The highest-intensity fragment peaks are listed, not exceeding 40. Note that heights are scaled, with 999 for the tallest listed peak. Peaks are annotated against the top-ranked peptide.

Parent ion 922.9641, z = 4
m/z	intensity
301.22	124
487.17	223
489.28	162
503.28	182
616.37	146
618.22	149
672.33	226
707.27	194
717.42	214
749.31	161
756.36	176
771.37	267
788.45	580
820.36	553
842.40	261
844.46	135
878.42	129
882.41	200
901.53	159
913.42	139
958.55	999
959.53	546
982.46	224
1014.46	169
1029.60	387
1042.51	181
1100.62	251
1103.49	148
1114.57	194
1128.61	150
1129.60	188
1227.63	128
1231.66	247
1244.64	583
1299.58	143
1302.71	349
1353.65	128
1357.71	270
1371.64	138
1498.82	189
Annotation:
- 503.28: y4
- 616.37: y5 +L
- 717.42: y6 +T
- 788.45: y7 +A
- 901.53: y8 +I
- 958.55: y9 +G
- 1029.60: y10 +A
- 1100.62: y11 +A
- 1231.66: y12 +M
- 1302.71: y13 +A
- 1498.82: y15 +PV
- 749.31: b6
- 820.36: b7 +A
- 1103.49: b10 +PEG
- 1299.58: b12 +PV
- 487.17: b4-H2O
- 618.22: b5-H2O
- 756.36: b7-CH4SO
- 982.46: b9-CH4SO
Proposed sequence: EIM[Oxidation]DMLAPEGPVYQAGTLSGNPVAMAAGIATLDQLK
Estimated confidence: low, 55%
Other candidates: EIMDM[Oxidation]LAPEGPVYQAGTLSGNPVAMAAGIATLDQLK (very low, 35%)
The fragments leave the site open.
From protein: Glutamate-1-semialdehyde 2,1-aminomutase (hemL, D8DTV2); Measured neutral mass: 3687.827 Da

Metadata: The sample is from Segatella baroniae B14. Conditions of this sample: strain: B14; material: cells; medium: M2-B. Digestion of the proteins employed trypsin. Fragment spectra were generated by HCD and measured on Q Exactive HF.